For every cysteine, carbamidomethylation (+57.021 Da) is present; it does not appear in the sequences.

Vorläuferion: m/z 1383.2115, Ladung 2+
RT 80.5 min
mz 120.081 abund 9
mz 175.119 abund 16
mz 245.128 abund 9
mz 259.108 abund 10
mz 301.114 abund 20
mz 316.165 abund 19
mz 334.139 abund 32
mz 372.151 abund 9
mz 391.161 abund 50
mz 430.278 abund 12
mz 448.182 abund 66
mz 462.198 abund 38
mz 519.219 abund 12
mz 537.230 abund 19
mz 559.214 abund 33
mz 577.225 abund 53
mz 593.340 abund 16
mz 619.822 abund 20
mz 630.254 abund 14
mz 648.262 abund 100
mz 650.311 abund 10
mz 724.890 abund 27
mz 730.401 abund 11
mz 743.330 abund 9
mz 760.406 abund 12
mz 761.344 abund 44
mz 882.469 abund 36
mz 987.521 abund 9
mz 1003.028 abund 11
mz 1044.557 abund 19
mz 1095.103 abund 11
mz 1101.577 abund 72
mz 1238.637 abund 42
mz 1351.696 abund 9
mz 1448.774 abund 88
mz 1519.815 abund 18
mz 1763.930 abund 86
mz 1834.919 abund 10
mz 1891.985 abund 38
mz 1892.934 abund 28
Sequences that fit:
1. (+42.01)-SFGGADALLGAPFAPLHGGGSLHYALAR	almost certain, 99%
Formula: C127H189N35O35 | Calculated monoisotopic mass: 2764.4085 Da | Explained intensity: 82% | Backbone bonds with an ion: 17 of 27 | Source protein: Neurofilament heavy polypeptide (NEFH, P12036) | Residues: 3-30 | Species: Homo sapiens | Order not fixed by the main ion series: S1-G3, G10-A11, P12-F13, P15-L16, G19-L22, A25-A27
Matched peaks:
175.119 → y1 +R
430.278 → y4 +ALA
593.340 → y5 +Y
730.401 → y6 +H
1044.557 → y10
1101.577 → y11 +G
1238.637 → y12 +H
1448.774 → y14 +PL
724.890 → y14^2+
1519.815 → y15 +A
760.406 → y15^2+
1763.930 → y17 +PF
882.469 → y17^2+
1891.985 → y19 +GA
1095.103 → y22^2+ +ALL
334.139 → b3 +(+42.01)-SFG
391.161 → b4 +G
462.198 → b5 +A
577.225 → b6 +D
648.262 → b7 +A
761.344 → b8 +L
259.108 → b2-H2O
559.214 → b6-H2O
630.254 → b7-H2O
743.330 → b8-H2O
245.128 → int(PF)
301.114 → int(GGAD)
316.165 → int(APF)
120.081 → imm(F)

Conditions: Taxonomy: Homo sapiens. Conditions of this sample: clinical group: histologically normal; time: adult; material: spinal cord; extract: SDS-PAGE gel protein fractionation; method: gel fractionation, LTQ Orbitrap Elite; fraction: 04. MS2 fragmentation method: HCD.